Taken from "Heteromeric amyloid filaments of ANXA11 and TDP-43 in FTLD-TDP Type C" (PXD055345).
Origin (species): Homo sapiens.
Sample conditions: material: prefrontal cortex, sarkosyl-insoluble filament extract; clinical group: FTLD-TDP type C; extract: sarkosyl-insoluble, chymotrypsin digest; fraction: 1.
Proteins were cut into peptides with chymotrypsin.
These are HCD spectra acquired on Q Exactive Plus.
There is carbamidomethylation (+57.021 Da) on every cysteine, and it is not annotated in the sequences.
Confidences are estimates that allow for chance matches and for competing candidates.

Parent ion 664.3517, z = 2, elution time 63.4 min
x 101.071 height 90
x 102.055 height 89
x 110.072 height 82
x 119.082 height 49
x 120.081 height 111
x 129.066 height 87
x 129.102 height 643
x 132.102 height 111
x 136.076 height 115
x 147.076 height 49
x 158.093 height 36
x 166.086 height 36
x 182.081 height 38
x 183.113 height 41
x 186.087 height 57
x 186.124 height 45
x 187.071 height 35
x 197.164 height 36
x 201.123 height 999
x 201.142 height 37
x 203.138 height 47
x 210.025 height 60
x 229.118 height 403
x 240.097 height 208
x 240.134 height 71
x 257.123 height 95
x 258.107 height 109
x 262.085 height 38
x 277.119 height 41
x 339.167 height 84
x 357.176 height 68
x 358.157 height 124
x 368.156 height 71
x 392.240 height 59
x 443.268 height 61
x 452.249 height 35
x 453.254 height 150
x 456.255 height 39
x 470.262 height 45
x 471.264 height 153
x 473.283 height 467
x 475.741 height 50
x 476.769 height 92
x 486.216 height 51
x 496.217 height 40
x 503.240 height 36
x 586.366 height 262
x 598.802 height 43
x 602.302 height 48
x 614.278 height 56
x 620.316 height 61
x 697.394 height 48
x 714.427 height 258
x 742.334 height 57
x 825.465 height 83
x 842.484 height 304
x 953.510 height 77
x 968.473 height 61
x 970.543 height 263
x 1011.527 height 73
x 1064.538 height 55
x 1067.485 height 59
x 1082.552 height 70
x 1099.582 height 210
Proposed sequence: DIEQQQIRNAL - 0.99
Mods: none; Calculated monoisotopic mass: 1326.6892 Da; Error: -0.2 ppm; Explained intensity: 62%; Cleavages seen: 9 of 10; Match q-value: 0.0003; Protein: Lambda-crystallin homolog (CRYL1, Q9Y2S2); Location: 36-46; Protein's organism: Homo sapiens; Precursor neutral mass: 1326.689 Da; Order taken from the database: D1-I2
Labelled peaks:
x 101.071 height 90 ann Q immonium
x 102.055 height 89 ann E immonium
x 110.072 height 82 ann n/a
x 119.082 height 49 ann n/a
x 120.081 height 111 ann n/a
x 129.066 height 87 ann n/a
x 129.102 height 643 ann n/a
x 132.102 height 111 ann y1
x 136.076 height 115 ann n/a
x 147.076 height 49 ann n/a
x 158.093 height 36 ann internal-NA-CO
x 166.086 height 36 ann n/a
x 182.081 height 38 ann n/a
x 183.113 height 41 ann n/a
x 186.087 height 57 ann internal-NA
x 186.124 height 45 ann n/a
x 187.071 height 35 ann n/a
x 197.164 height 36 ann n/a
x 201.123 height 999 ann a2
x 201.142 height 37 ann n/a
x 203.138 height 47 ann y2
x 210.025 height 60 ann n/a
x 229.118 height 403 ann b2
x 240.097 height 208 ann internal-EQ-H2O
x 240.134 height 71 ann n/a
x 257.123 height 95 ann internal-QQ
x 258.107 height 109 ann internal-EQ
x 262.085 height 38 ann n/a
x 277.119 height 41 ann n/a
x 339.167 height 84 ann n/a
x 357.176 height 68 ann n/a
x 358.157 height 124 ann b3
x 368.156 height 71 ann n/a
x 392.240 height 59 ann n/a
x 443.268 height 61 ann n/a
x 452.249 height 35 ann n/a
x 453.254 height 150 ann n/a
x 456.255 height 39 ann y4-NH3
x 470.262 height 45 ann n/a
x 471.264 height 153 ann n/a
x 473.283 height 467 ann y4
x 475.741 height 50 ann n/a
x 476.769 height 92 ann n/a
x 486.216 height 51 ann b4
x 496.217 height 40 ann n/a
x 503.240 height 36 ann n/a
x 586.366 height 262 ann y5
x 598.802 height 43 ann b10++
x 602.302 height 48 ann n/a
x 614.278 height 56 ann b5
x 620.316 height 61 ann n/a
x 697.394 height 48 ann y6-NH3
x 714.427 height 258 ann y6
x 742.334 height 57 ann b6
x 825.465 height 83 ann y7-NH3
x 842.484 height 304 ann y7
x 953.510 height 77 ann y8-NH3
x 968.473 height 61 ann n/a
x 970.543 height 263 ann y8
x 1011.527 height 73 ann b8
x 1064.538 height 55 ann n/a
x 1067.485 height 59 ann n/a
x 1082.552 height 70 ann y9-NH3
x 1099.582 height 210 ann y9